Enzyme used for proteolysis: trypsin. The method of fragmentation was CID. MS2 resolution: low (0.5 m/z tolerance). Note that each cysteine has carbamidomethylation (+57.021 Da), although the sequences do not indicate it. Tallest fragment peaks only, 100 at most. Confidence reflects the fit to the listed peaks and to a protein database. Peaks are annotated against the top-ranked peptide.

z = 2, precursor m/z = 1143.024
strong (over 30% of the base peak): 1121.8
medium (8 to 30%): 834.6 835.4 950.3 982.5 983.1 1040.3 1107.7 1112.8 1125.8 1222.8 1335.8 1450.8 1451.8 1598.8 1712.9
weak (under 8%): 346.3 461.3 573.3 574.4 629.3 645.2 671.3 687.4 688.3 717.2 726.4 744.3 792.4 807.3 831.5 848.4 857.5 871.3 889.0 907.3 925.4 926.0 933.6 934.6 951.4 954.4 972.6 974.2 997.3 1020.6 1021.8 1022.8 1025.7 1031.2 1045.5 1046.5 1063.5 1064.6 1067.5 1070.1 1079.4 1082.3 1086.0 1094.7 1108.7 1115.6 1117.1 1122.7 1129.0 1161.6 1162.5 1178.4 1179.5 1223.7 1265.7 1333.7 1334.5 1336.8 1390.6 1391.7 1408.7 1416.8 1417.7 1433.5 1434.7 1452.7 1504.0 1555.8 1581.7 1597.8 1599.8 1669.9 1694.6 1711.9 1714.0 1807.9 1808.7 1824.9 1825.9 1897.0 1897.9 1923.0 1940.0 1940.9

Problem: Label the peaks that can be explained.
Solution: y(4) 346.3; y(5) +D 461.3; y(6) +L 574.4; y(7) +L 687.4; y(8) +F 834.6; y(9) +V 933.6; y(10) +S 1020.6; y(11) +S 1107.7; y(12) +D 1222.8; y(13) +L 1335.8; y(14) +D 1450.8; y(15) +F 1597.8; y(16) +D 1712.9; y(17)++ +H 925.4; y(19)++ +GG 982.5; y(20)++ +D 1040.3; b(5) 573.3; b(6) +D 688.3; b(8) +FD 950.3; b(9) +L 1063.5; b(10) +D 1178.4; b(14) 1598.8; b(15) +L 1711.9; b(16) +L 1824.9; b(17) +D 1940.0; b(6)-NH3 671.3; b(9)-H2O 1045.5; b(9)-NH3 1046.5; b(12)-H2O 1334.5; y(9) isotope 934.6; b(8) isotope 951.4; b(9) isotope 1064.6; y(11) isotope 1108.7; b(10) isotope 1179.5; y(12) isotope 1223.7; y(13) isotope 1336.8; y(14) isotope 1451.8; b(14) isotope 1599.8; y(16) isotope 1714.0; b(16) isotope 1825.9; b(17) isotope 1940.9

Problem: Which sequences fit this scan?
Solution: [+43.0058]-YDGGHDFDLDSSVFLLDAAGK
Confidence: 0.85
Alternative assignments: none of these [0.15]